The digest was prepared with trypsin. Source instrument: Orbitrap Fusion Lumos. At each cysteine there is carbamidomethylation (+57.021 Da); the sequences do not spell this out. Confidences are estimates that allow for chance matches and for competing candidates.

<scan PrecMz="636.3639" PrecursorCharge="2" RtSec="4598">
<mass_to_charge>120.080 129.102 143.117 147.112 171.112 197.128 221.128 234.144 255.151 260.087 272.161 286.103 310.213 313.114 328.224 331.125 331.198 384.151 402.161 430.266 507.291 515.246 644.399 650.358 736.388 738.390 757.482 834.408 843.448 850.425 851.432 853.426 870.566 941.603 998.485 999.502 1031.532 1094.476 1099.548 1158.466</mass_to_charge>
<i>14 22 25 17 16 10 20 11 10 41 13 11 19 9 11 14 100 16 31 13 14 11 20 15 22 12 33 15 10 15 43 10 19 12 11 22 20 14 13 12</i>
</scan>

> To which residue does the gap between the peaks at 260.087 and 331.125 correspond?
The gap comes to 71.038. The residue that fits is alanine (A), residue mass 71.037.

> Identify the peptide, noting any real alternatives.
SGDAAIITLVPSK
ID confidence: very strong

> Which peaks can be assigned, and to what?
y1 147.112, y2 234.144, y3 331.198, y4 430.266, y6 644.399, y7 757.482, y8 870.566, y9 941.603, b3 260.087, b4 331.125, b5 402.161, b6 515.246, y1-H2O 129.102, b4-H2O 313.114, b5-H2O 384.151, internal-VP 197.128, internal-LVP 310.213, internal-IIT 328.224

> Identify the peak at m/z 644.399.
The signal at m/z 644.399 is annotated y6: the last 6 residues (TLVPSK), charge 1+.

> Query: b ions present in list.
b3, b4, b5 and b6.

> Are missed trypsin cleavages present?
It has none.